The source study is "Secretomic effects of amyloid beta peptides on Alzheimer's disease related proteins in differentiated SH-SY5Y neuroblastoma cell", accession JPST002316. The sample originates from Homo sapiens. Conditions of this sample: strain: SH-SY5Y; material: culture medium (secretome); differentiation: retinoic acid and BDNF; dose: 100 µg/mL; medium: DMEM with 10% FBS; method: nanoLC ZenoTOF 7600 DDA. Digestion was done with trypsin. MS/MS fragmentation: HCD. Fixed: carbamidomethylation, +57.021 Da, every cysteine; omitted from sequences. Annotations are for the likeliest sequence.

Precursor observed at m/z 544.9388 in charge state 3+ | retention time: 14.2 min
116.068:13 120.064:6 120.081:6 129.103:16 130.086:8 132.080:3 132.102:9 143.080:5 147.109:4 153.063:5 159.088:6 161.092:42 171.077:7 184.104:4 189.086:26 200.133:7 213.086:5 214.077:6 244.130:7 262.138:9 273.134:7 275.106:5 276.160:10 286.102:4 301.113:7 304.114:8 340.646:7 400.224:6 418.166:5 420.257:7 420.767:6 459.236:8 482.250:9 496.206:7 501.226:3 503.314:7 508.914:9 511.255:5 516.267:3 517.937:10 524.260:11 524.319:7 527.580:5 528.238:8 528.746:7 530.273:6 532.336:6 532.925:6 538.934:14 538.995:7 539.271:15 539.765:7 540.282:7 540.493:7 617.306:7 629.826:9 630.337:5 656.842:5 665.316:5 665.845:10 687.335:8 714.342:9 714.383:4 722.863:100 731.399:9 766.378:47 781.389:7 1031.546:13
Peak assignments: 262.14: y2+, 503.31: y4+, 731.40: y6+, 1031.55: y8+, 516.27: y8++, 629.83: y10++, 722.86: y12++, 766.38: y13++, 511.26: y13+++, 189.09: b2+, 304.11: b3+, 129.10: y1-H2O+, 130.09: y1-NH3+, 244.13: y2-H2O+, 714.38: y6-NH3+, 656.84: y11-NH3++, 714.34: y12-NH3++, 171.08: b2-H2O+, 286.10: b3-H2O+, 161.09: a2+, 538.93: p-H2O+++, 539.27: p-NH3+++, 301.11: int. DAN
Ranking:
1. TSDANINWNNLKDK (prob. 0.99)
Mods: none | Elemental formula: C69H109N21O25 | Calculated monoisotopic mass: 1631.7903 Da | Precursor mass error: +2.6 ppm | Cleavages seen: 8 of 13 | Source protein: Serotransferrin (TF, Q29443) | Species: Bos taurus | Order not fixed by the main ion series: N5-I6, N7-W8, L11-K12, D13-K14